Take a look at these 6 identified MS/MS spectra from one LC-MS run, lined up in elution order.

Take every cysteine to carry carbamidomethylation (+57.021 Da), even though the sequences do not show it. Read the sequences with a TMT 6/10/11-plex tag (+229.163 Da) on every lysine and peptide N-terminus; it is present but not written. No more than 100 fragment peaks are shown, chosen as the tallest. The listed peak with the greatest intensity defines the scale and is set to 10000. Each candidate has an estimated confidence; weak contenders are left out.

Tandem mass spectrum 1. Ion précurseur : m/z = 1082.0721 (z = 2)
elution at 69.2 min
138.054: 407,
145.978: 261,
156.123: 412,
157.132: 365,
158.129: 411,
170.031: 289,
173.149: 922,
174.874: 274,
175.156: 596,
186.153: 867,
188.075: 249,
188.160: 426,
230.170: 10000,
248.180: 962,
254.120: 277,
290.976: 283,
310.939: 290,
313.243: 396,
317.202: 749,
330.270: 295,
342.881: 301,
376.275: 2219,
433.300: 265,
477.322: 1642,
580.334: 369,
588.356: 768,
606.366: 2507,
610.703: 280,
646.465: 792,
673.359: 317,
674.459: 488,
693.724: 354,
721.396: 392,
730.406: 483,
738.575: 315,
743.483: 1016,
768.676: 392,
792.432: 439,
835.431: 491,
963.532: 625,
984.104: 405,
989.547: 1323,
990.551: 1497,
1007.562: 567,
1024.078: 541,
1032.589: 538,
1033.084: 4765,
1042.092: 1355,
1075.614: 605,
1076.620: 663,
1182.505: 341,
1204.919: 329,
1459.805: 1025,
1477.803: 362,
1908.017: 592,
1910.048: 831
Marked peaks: y1 +K = 376.275, y2 +T = 477.322, y3 +E = 606.366, y4 +D = 721.396, y5 +A = 792.432, y8 +LGI = 1075.614, b1 +S = 317.202, b2 +K = 674.459, y3-18 = 588.356, b3-98 = 743.483, b5-98 = 989.547, b7-98(2+) = 580.334, a2 = 646.465, p-98(2+) = 1032.589, whole tag = 230.170, b5-98+i = 990.551, p-98(2+)+i = 1033.084, y8+i = 1076.620
Putative peptide: SKS[Phospho]MDLGIADETK selected as M+1 [confident]

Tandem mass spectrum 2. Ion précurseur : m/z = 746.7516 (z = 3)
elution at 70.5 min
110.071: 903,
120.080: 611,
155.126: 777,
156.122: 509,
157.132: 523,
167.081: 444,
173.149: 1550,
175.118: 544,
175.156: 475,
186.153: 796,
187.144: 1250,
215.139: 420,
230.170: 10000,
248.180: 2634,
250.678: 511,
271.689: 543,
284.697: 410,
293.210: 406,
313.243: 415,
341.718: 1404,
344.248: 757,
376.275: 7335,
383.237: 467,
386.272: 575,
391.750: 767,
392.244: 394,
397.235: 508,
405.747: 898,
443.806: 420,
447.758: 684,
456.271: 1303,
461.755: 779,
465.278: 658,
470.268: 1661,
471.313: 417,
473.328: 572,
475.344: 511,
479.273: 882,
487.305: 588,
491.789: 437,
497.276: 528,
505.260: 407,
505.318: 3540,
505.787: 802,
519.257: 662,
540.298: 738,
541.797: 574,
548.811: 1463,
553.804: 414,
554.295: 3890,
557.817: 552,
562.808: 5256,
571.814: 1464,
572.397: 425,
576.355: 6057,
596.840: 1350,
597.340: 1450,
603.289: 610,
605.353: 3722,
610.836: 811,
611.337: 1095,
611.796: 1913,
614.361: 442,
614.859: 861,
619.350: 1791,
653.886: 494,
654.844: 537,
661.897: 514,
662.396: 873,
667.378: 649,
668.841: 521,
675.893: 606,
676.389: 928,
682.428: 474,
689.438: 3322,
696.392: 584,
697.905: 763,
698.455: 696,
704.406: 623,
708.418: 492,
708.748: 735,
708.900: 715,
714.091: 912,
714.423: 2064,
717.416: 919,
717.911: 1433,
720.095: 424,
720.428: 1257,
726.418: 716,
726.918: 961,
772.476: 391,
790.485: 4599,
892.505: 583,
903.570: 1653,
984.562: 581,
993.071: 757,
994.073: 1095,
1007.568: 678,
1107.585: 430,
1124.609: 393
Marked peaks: y1 +K = 376.275, b1 +R = 386.272, b2(2+) +R = 271.689, b6(2+) = 519.257, b8(2+) +AN = 611.796, y2-17 = 487.305, y5-17 = 772.476, y11-18(2+) = 720.428, b4-98 = 682.428, b4-98(2+) = 341.718, b5-98(2+) = 405.747, b6-98(2+) = 470.268, b7-98(2+) = 505.787, b8-98 = 1124.609, b8-98(2+) = 562.808, b8-17(2+) = 603.289, b9-98(2+) = 619.350, b10-98(2+) = 675.893, b11-98(2+) = 726.418, whole tag = 230.170, b10-98(2+)+i = 676.389, b11-98(2+)+i = 726.918
Putative peptide: RRAS[Phospho]QEANLLTLAQK selected as M+1 [fairly confident]

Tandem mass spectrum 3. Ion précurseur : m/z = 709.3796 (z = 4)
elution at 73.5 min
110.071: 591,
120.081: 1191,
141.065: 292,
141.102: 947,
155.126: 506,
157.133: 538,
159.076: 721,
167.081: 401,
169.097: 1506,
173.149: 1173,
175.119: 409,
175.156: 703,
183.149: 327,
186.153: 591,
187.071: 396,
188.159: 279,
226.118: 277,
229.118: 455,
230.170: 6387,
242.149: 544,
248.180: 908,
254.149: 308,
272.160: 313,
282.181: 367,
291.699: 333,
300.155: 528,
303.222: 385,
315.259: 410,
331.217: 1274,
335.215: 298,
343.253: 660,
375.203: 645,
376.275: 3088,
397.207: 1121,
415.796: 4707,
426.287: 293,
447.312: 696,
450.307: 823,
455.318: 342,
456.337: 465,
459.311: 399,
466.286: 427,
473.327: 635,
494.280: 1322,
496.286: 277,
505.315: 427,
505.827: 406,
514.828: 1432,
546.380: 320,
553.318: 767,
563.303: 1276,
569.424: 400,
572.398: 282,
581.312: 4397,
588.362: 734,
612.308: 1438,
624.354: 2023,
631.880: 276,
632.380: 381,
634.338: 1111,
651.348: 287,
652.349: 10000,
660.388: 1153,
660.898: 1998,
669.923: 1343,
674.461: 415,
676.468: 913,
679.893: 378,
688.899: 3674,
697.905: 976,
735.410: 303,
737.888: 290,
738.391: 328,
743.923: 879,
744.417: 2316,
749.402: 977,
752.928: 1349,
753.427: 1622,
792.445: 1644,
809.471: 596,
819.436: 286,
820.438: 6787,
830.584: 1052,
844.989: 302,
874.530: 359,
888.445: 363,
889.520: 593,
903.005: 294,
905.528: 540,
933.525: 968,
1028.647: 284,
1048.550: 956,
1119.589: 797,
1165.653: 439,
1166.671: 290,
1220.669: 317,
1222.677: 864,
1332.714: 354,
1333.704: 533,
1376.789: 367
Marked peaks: y1 +K = 376.275, y3 +PK = 830.584, y3(2+) = 415.796, y9(2+) = 737.888, y13(3+) = 634.338, b1 +T = 331.217, b2 +Y = 494.280, b3 +S = 581.312, b4 +A = 652.349, b5 +P = 749.402, b6 +A = 820.438, b7 +I = 933.525, y4-98(2+) = 450.307, y5-98 = 1028.647, y5-98(2+) = 514.828, y6-98(2+) = 588.362, y7-98(2+) = 631.880, y8-98(2+) = 660.388, y9-98 = 1376.789, y9-98(2+) = 688.899, y10-98(2+) = 752.928, y11-98(2+) = 809.471, y12-98(2+) = 844.989, b3-18 = 563.303, a1 = 303.222, a2 = 466.286, a3 = 553.318, a4 = 624.354, a6 = 792.445, a7 = 905.528, internal SA-18 = 141.065, internal AP-28 = 141.102, internal SA = 159.076, internal AP = 169.097, internal IQ = 242.149, internal PAI = 282.181, internal PK = 455.318, Imm-F = 120.081, whole tag = 230.170, y7-98(2+)+i = 632.380, y9(2+)+i = 738.391, y10-98(2+)+i = 753.427
Putative peptide: TYSAPAINAIQGGSFES[Phospho]PKK selected as M+1 [fairly confident]; else TYSAPAIN[Deamidated]AIQGGS[Phospho]FESPKK [doubtful]

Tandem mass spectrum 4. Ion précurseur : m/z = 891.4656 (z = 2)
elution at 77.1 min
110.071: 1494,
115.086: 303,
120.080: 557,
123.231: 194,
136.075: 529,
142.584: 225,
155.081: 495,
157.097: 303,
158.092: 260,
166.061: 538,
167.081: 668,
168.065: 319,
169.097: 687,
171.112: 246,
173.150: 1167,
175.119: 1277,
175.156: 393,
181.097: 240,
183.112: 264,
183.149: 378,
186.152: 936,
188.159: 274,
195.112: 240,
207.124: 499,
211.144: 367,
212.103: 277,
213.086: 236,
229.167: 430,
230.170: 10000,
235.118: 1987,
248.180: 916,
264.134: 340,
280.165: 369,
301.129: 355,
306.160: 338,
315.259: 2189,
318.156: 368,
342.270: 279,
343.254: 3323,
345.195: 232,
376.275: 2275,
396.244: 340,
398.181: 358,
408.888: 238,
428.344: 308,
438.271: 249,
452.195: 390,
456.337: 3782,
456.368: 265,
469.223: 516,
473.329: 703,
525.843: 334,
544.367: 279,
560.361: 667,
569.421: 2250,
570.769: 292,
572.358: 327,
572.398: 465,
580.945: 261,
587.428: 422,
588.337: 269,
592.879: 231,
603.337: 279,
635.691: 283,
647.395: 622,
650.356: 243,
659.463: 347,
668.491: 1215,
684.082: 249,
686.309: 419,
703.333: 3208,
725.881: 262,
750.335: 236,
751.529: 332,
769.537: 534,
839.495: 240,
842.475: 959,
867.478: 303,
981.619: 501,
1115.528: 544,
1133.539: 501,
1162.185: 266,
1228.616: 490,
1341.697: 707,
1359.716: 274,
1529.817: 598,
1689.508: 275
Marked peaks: y1 +R = 175.119, y2 +M = 306.160, y3 +Y = 469.223, y5 +PH = 703.333, b1 +I = 343.254, b2 +L = 456.337, b3 +I = 569.421, b4 +V = 668.491, b5 +T = 769.537, y1-17 = 158.092, y3-17 = 452.195, y5-17 = 686.309, y9-98 = 1115.528, y10-98 = 1228.616, y11-98 = 1341.697, b5-18 = 751.529, b7-98 = 981.619, a1 = 315.259, a2 = 428.344, p-98(2+) = 842.475, internal PH-28 = 207.124, internal PH = 235.118, internal HY = 301.129, internal PHY = 398.181, Imm-H = 110.071, Imm-Y = 136.075, whole tag = 230.170
Putative peptide: ILIVTQ[Deamidated]T[Phospho]PHYMR [fairly confident]

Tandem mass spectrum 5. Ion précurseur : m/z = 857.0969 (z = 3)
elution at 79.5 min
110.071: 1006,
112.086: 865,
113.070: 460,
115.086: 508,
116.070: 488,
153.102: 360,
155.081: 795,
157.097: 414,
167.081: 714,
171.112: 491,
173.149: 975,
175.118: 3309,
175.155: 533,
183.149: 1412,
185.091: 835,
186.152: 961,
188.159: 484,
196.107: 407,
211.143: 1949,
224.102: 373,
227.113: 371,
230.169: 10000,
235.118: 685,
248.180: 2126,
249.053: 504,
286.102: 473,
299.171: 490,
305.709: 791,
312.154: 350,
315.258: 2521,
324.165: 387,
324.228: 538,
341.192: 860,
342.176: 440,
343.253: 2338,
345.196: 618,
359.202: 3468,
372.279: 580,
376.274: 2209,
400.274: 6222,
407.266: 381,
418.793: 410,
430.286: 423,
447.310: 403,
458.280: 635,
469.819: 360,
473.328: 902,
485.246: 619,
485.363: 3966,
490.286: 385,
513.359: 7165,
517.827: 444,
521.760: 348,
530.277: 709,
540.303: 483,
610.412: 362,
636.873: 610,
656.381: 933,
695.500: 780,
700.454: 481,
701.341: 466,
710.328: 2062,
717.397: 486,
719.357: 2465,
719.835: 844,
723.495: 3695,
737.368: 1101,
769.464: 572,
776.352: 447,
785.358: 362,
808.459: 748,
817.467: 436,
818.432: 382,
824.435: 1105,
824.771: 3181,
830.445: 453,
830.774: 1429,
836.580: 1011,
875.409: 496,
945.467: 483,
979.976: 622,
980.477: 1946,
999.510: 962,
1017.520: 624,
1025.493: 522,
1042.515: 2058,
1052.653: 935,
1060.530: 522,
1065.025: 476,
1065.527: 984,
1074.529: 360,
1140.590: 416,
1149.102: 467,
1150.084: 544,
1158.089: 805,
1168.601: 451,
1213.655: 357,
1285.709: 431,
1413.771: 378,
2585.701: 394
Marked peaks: y1 +R = 175.118, y3 +PS = 359.202, y7 = 737.368, b1 +L = 343.253, b2 +G = 400.274, b3 +L = 513.359, b4 +P = 610.412, b5 +L = 723.495, b6 +L = 836.580, b8 +TD = 1052.653, y3-18 = 341.192, y3-17 = 342.176, y5-18 = 485.246, y7-18 = 719.357, y10-98(2+) = 530.277, y13-98(2+) = 710.328, y18-98(2+) = 979.976, y20-98(2+) = 1065.025, b20-98(2+) = 1149.102, a1 = 315.258, a2 = 372.279, a3 = 485.363, a5 = 695.500, p-98(3+) = 824.435, internal SP-28 = 157.097, internal SP-18 = 167.081, internal GL = 171.112, internal LP-28 = 183.149, internal SP = 185.091, internal LP = 211.143, internal PH = 235.118, internal LPL = 324.228, internal PLLTD = 540.303, Imm-H = 110.071, Imm-R-17 = 112.086, whole tag = 230.169, p-98(3+)+i = 824.771, y20-98(2+)+i = 1065.527
Putative peptide: LGLPLLTDCAQ[Deamidated]PS[Phospho]RPHGSPSR [fairly confident]

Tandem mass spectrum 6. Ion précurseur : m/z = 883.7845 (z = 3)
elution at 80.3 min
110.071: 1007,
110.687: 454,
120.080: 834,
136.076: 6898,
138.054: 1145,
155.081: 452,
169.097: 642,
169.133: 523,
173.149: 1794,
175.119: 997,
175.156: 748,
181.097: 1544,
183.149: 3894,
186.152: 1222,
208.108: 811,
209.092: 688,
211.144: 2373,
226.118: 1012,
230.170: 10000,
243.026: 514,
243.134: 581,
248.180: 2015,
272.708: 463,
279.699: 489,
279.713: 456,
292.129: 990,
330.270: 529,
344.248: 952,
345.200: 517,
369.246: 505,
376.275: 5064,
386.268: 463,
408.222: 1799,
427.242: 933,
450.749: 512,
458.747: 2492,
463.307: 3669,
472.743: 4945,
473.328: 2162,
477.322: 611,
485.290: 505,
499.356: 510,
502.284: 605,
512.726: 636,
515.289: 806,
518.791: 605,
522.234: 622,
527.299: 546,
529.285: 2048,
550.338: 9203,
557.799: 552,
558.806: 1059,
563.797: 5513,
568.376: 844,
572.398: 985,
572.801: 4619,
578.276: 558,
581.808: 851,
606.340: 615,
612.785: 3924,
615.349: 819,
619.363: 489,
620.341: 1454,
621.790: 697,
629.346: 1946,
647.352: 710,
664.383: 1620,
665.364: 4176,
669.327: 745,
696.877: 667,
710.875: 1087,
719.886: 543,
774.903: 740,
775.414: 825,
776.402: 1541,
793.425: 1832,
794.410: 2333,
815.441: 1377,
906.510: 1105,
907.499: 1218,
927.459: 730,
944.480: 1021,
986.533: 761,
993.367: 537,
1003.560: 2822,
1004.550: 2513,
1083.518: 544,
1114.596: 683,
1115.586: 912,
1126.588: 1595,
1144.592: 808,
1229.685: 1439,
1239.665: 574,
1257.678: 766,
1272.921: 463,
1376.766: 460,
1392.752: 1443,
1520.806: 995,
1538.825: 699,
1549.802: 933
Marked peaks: y1 +K = 376.275, y2 +S = 463.307, y3 +S = 550.338, y4 +N[Deamidated] = 665.364, y5 +Q = 793.425, y6 +L = 906.510, y7 +P = 1003.560, y7(2+) = 502.284, b1 +R = 386.268, b2 +L = 499.356, b7(2+) = 578.276, b8(2+) +S = 621.790, y4-18 = 647.352, y5-18 = 775.414, y5-17 = 776.402, y7-17 = 986.533, y8-17 = 1114.596, y8-17(2+) = 557.799, b3-18 = 568.376, b5-98 = 815.441, b5-98(2+) = 408.222, b6-98 = 944.480, b6-98(2+) = 472.743, b6-18(2+) = 512.726, b7-98(2+) = 529.285, b8-98 = 1144.592, b8-98(2+) = 572.801, b8-18(2+) = 612.785, b9-98 = 1257.678, b9-98(2+) = 629.346, b9-18(2+) = 669.327, b10-98(2+) = 710.875, b11-98(2+) = 774.903, internal PL-28 = 183.149, internal PL = 211.144, internal QP = 226.118, internal EL = 243.134, internal YQ = 292.129, Imm-Y = 136.076, whole tag = 230.170
Putative peptide: RLSCS[Phospho]ELSLYQPLQN[Deamidated]SSK [fairly confident]

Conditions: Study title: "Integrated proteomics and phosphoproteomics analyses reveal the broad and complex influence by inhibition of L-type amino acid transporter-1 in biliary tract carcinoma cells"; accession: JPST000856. The origin of the sample is Homo sapiens. Recorded for this sample: strain: HuCCT1; material: biliary tract cancer cells; extract: IMAC phosphopeptide enrichment. For digestion, trypsin was used. Measurements were performed with Q Exactive as the instrument.